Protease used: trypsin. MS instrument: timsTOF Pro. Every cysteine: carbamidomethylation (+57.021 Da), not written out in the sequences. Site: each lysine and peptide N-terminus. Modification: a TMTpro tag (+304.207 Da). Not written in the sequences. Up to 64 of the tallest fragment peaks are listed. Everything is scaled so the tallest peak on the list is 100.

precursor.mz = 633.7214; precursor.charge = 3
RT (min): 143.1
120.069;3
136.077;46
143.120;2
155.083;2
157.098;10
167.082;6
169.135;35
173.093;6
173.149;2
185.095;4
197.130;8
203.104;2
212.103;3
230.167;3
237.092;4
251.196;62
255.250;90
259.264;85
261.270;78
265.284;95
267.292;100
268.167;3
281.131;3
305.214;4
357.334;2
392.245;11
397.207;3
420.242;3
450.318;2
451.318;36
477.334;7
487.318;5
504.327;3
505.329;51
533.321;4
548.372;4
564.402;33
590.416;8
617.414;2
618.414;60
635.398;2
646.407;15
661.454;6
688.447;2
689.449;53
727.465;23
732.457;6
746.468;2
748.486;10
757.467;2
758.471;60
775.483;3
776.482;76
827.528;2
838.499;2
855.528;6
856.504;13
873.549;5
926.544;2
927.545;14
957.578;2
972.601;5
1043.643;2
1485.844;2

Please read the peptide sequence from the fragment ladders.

Precursor at m/z 633.7214 and 3+, hence neutral mass 1898.142 Da.

The y-ion series, read from the C-terminus, with a start of 19.018 (water plus a proton):
y1 451.318: +432.300 = K(+304.21)
y2 564.402: +113.084 = L/I
y3 727.465: +163.063 = Y
y4 856.504: +129.039 = E
y5 927.545: +71.041 = A
Delta (MH+ - last y): 971.60 = a gap, left open

b ions in order from the N-terminus, measured from a proton (1.007):
b1 392.245: +391.238 = S with the terminal +304.21
b2 505.329: +113.084 = L/I
b3 618.414: +113.085 = L/I
b4 689.449: +71.035 = A
b5 776.482: +87.033 = S
b7 972.601: +196.119 = maybe P + V; order not shown
b8 1043.643: +71.042 = A

What the steps support is SLLAS<196.119>AEYLK; they leave the rest open. Each L may be isoleucine.

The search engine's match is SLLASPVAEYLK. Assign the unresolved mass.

The gap of 196.119 is PV, calculated 196.121.
Its calculated mass is 1898.137 Da, and the precursor gives 1898.142.

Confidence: confident
Interpreted peaks:
m/z 136.08: imm Y
m/z 169.14: internal PV-CO
m/z 197.13: internal PV
m/z 268.17: internal PVA
m/z 305.21: intact tag
m/z 392.25: b1
m/z 397.21: internal PVAE
m/z 420.24: y4-NH3++
m/z 451.32: y1
m/z 477.33: a2
m/z 487.32: b2-H2O
m/z 505.33: b2
m/z 564.40: y2
m/z 590.42: a3
m/z 618.41: b3
m/z 661.45: a4
m/z 689.45: b4
m/z 727.47: y3
m/z 748.49: a5
m/z 758.47: b5-H2O
m/z 776.48: b5
m/z 838.50: y4-H2O
m/z 855.53: b6-H2O
m/z 856.50: y4
m/z 927.55: y5
m/z 972.60: b7
m/z 1043.64: b8